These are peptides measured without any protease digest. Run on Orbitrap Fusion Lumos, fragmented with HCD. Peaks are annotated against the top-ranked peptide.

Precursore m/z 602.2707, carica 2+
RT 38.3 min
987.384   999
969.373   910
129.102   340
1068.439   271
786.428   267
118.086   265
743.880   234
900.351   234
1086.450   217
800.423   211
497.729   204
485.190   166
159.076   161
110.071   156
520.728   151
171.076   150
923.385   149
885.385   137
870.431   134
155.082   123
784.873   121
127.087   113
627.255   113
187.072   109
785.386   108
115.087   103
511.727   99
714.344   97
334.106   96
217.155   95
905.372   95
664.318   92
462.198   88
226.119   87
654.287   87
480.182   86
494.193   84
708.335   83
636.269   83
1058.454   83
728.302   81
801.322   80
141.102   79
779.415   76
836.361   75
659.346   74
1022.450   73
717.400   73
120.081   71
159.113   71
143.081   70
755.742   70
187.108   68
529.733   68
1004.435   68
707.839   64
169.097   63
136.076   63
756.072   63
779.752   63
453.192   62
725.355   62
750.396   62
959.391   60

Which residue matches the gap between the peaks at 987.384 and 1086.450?
A difference of 99.066 is observed; it matches valine (V), residue mass 99.068.

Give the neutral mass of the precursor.
1202.527 Da, calculated as (m/z − 1.00728) × 2.

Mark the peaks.
118.086 y1, 217.155 y2, 714.344 y7, 870.431 y9, 187.072 b2, 334.106 b3, 627.255 b6, 728.302 b7, 900.351 b9, 987.384 b10, 494.193 b10^2, 1086.450 b11, 923.385 b10-CH4SO, 969.373 b10-H2O, 485.190 b10-H2O^2, 1022.450 b11-CH4SO, 1068.439 b11-H2O, 159.076 a2, 959.391 a10, 1058.454 a11, 159.113 SV-CO internal, 169.097 SV-H2O internal, 187.108 SV internal, 110.071 H immonium

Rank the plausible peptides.
DAM[Oxidation]GVHTGDSVV (0.99)